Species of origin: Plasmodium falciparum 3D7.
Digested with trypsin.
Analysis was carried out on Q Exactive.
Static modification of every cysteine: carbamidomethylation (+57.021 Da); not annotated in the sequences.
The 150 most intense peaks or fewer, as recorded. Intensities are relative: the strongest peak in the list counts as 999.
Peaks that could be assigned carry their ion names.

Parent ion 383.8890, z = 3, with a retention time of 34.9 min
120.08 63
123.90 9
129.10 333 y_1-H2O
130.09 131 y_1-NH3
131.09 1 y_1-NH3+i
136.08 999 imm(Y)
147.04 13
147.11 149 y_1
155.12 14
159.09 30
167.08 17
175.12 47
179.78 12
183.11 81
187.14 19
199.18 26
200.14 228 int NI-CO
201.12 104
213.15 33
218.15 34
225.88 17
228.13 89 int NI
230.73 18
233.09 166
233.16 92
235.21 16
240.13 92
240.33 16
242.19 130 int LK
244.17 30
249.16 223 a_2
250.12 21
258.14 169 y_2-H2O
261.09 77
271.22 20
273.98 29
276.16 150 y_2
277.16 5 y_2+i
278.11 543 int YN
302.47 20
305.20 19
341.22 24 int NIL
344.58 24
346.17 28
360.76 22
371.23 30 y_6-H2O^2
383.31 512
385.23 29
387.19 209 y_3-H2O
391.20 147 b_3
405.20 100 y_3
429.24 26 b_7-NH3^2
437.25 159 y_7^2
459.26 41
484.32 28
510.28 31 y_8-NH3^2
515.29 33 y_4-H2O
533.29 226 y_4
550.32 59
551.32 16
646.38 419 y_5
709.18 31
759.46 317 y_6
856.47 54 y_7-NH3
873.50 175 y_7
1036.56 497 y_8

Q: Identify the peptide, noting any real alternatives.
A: LYNILKEEK [0.99]